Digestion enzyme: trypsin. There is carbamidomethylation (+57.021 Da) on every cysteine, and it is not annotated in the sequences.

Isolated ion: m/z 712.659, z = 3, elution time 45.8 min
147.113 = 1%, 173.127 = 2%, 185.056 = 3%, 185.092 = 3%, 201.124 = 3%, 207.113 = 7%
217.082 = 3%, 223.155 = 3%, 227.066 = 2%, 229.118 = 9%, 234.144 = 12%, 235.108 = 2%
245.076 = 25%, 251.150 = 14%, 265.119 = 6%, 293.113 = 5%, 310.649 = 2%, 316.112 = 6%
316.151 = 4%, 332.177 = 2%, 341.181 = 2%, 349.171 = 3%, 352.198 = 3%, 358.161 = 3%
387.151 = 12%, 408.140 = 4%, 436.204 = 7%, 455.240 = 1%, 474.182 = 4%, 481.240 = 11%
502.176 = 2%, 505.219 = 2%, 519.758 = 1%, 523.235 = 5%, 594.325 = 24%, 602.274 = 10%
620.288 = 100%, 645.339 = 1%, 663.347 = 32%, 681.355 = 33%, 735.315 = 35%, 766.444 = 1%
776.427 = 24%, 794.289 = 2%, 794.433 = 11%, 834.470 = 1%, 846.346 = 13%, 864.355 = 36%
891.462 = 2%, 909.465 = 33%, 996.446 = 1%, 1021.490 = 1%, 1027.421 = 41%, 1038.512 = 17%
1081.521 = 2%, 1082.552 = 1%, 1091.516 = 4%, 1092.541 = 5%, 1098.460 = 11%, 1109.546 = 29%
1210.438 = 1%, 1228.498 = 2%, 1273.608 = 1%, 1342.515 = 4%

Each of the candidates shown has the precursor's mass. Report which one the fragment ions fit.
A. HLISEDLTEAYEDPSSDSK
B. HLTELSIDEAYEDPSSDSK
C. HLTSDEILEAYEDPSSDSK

B, i.e. HLTELSIDEAYEDPSSDSK. b and y ions matched to peaks: 17 for A, 24 for B and 18 for C.

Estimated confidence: 99%
What each peak is: y1 at 147.113, internal LS-28 at 173.127, internal PS at 185.092, internal LS at 201.124, internal AY-28 at 207.113, internal DE-28 at 217.082, a2 at 223.155, internal DE-18 at 227.066, internal ID at 229.118, y2 at 234.144, internal AY at 235.108, internal DE at 245.076, b2 at 251.150, internal YE-28 at 265.119, internal YE at 293.113, y6^2 at 310.649, internal DEA at 316.112, internal SID at 316.151, b6-18^2 at 332.177, b6^2 at 341.181, y3 at 349.171, b3 at 352.198, internal IDE at 358.161, internal DPSS at 387.151, internal YED at 408.140, y4 at 436.204, b8^2 at 455.240, internal PSSDS at 474.182, b4 at 481.240, y5-18 at 505.219, b9^2 at 519.758, y5 at 523.235, b5 at 594.325, y6-18 at 602.274, y6 at 620.288, b6-18 at 663.347, b6 at 681.355, y7 at 735.315, a7 at 766.444, b7-18 at 776.427, b7 at 794.433, y8-18 at 846.346, y8 at 864.355, b8-18 at 891.462, b8 at 909.465, y9 at 1027.421, b9 at 1038.512, y10 at 1098.460, b10 at 1109.546, y12 at 1342.515